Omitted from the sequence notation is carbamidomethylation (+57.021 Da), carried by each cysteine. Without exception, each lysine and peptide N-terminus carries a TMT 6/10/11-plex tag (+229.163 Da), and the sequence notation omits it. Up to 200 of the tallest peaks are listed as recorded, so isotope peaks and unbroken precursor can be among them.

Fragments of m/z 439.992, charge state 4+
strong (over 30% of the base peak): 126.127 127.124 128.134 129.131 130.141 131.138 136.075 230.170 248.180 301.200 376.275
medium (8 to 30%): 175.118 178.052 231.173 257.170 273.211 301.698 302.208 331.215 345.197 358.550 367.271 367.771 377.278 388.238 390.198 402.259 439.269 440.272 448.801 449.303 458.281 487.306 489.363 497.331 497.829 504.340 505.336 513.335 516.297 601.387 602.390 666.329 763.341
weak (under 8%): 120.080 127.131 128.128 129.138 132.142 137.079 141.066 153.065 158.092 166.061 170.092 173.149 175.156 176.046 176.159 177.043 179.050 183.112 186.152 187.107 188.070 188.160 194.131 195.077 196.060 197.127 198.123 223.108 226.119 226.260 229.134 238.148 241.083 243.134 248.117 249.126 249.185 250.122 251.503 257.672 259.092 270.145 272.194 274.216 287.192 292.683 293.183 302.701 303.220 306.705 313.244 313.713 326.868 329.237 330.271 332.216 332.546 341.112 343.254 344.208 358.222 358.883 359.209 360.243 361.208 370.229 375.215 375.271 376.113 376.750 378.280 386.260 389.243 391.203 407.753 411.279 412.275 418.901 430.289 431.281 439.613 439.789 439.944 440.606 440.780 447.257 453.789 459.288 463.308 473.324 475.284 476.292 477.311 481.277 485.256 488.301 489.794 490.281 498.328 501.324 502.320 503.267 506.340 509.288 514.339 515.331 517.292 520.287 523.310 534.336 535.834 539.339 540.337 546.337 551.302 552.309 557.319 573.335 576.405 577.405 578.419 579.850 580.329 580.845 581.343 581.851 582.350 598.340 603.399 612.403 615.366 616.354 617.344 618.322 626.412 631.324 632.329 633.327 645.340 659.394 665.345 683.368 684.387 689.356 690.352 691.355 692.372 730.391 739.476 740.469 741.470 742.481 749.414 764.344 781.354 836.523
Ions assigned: 126.127 is reporter | 127.124 is reporter | 127.131 is reporter | 128.128 is reporter | 128.134 is reporter | 129.131 is reporter | 129.138 is reporter | 130.141 is reporter | 131.138 is reporter | 132.142 is reporter iso1 | 230.170 is cleaved tag | 231.173 is cleaved tag iso1 | 257.170 is y2++ | 257.672 is y2++ iso1 | 303.220 is a1 | 306.705 is y3++ | 331.215 is b1 | 332.216 is b1 iso1 | 376.275 is y1 | 377.278 is y1 iso1 | 378.280 is y1 iso2 | 402.259 is b2 | 488.301 is a3 | 513.335 is y2 | 514.339 is y2 iso1 | 516.297 is b3 | 612.403 is y3 | 617.344 is a4 | 645.340 is b4 | 836.523 is y5-H2O
Leading candidate: TANEEEEIVHK (99%)
Modifications: only the fixed ones
Formula: C70[13C]8H127N17[15N]2O26
Theoretical neutral mass: 1755.9409 Da
Intensity explained: 43%
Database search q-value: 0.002
Protein: Protein-lysine N-trimethyltransferase SMYD5 (SMYD5, Q6GMV2)
Residues: 197-207
Observed mass: 1755.939 Da

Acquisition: Taxonomy: Homo sapiens. The sample: strain: SaOS-2; material: osteosarcoma cells; tmt mix: MST4 overexpression and empty vector control, three replicates each. Enzyme used for proteolysis: trypsin. The peptide ions were fragmented by HCD; the mass spectrometer was Orbitrap Fusion.